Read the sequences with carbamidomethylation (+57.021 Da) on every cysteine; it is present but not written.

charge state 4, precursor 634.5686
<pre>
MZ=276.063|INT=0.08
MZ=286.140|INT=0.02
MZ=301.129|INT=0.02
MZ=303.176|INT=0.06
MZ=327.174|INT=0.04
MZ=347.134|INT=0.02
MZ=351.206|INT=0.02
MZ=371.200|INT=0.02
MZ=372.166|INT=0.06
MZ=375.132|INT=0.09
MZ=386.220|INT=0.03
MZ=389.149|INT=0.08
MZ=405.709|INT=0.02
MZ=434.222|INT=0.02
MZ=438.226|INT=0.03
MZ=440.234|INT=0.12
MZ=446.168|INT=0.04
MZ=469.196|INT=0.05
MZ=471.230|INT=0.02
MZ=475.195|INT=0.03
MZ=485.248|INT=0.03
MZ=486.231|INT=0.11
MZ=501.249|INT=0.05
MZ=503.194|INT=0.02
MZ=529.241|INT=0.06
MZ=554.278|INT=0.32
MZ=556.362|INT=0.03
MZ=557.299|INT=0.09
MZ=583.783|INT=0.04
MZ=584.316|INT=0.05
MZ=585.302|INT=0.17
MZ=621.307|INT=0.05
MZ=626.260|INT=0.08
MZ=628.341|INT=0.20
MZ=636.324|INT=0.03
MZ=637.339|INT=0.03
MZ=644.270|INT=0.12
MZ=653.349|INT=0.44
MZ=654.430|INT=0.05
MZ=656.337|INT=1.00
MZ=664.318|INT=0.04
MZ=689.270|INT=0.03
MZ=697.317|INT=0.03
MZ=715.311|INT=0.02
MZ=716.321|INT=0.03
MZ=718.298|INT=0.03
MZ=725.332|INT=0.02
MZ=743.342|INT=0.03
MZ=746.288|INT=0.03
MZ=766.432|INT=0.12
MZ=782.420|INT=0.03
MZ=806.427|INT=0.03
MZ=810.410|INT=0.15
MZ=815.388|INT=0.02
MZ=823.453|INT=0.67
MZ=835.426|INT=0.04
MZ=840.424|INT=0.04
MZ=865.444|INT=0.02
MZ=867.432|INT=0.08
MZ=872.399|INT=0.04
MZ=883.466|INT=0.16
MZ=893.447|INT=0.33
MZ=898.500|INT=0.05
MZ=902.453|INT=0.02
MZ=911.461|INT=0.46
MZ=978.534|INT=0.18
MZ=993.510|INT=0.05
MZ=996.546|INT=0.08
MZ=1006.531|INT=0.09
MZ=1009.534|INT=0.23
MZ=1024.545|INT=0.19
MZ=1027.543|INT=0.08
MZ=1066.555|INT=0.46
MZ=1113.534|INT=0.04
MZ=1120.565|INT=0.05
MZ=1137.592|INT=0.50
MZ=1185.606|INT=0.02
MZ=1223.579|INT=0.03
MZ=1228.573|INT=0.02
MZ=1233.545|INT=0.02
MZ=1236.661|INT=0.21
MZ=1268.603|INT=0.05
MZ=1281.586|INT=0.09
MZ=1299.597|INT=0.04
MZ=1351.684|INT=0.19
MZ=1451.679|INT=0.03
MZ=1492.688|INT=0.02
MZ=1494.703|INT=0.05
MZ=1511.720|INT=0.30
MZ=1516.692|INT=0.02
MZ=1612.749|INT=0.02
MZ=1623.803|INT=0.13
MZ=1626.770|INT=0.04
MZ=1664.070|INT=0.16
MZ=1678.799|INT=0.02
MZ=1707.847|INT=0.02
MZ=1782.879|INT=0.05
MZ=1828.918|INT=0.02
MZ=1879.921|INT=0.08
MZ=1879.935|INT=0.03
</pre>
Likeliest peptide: VDRDVAPGTLCDVAGWGIVNHAGR
Posterior probability: 0.99
Mods: only the fixed ones
Formula: C108H171N35O34S
Monoisotopic mass: 2534.2448 Da
Precursor error: +0.2 ppm
Cleavages seen: 19 of 23
Taxon: Homo sapiens
Observed mass: 2534.245 Da
Annotated peaks: {"276.063": "internal CD", "286.140": "internal DVA", "301.129": "internal GWG", "303.176": "y3", "327.174": "y6²⁺", "371.200": "b3", "372.166": "internal AGWG", "375.132": "internal CDV", "389.149": "internal LCD", "405.709": "b8²⁺", "440.234": "y4", "446.168": "internal CDVA", "486.231": "b4", "529.241": "internal PGTLC", "554.278": "y5", "583.783": "b11-H2O²⁺", "585.302": "b5", "628.341": "a6", "636.324": "y6-NH3", "644.270": "internal PGTLCD", "653.349": "y6", "656.337": "b6", "766.432": "y7", "782.420": "a8", "806.427": "y8-NH3", "810.410": "b8", "823.453": "y8", "883.466": "a9", "893.447": "b9-H2O", "911.461": "b9", "996.546": "a10", "1006.531": "b10-H2O", "1009.534": "y9", "1024.545": "b10", "1066.555": "y10", "1120.565": "y11-NH3", "1137.592": "y11", "1236.661": "y12", "1281.586": "b12-H2O", "1299.597": "b12", "1351.684": "y13", "1494.703": "y14-NH3", "1511.720": "y14", "1707.847": "y16-H2O", "1782.879": "y17", "1879.921": "y18"}

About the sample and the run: Organism: Homo sapiens. Digested with trypsin. Recorded on timsTOF Pro. These are deconvoluted peaks, so an ion of higher charge, the precursor included, can appear at its 1+ m/z.